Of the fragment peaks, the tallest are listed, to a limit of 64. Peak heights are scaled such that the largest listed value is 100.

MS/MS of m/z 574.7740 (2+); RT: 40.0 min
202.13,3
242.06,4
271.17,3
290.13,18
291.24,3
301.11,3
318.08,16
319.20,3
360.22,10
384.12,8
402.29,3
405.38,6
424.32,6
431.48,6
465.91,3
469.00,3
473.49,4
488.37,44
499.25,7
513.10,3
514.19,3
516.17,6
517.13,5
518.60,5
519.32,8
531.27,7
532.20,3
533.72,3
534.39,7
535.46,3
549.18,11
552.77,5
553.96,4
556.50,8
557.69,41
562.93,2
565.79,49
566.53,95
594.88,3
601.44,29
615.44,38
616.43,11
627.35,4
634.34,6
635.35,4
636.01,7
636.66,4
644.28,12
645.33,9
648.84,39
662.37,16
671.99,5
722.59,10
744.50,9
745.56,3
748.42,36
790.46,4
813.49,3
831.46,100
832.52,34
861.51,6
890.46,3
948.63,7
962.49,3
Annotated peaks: 290.13 is a2, 318.08 is b2, 534.39 is b4, 535.46 is b4 iso1, 565.79 is prec-H2O++, 615.44 is y5, 616.43 is y5 iso1, 744.50 is y6, 745.56 is y6 iso1, 813.49 is y7-H2O, 831.46 is y7, 832.52 is y7 iso1, 962.49 is y8
Candidates, best first:
  WMSEPITER, very high
Elemental formula: C50H77N13O16S
Precursor mass error: +0.2 ppm
Matched intensity: 36%
Backbone bonds with an ion: 4 of 8
Precursor neutral mass: 1147.533 Da
Order taken from the database: P5-R9

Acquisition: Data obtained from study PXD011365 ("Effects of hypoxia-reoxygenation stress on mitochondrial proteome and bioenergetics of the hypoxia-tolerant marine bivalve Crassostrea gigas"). The sample originates from Magallana gigas. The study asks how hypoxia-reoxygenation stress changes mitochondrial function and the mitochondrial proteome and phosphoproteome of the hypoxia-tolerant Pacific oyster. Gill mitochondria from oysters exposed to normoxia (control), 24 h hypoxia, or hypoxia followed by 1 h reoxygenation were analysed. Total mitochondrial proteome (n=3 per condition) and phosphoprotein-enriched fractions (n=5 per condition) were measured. Proteolysis was carried out with trypsin. Note that fragmentation was by CID. Fragment masses are of low resolution, good to about 0.5 m/z.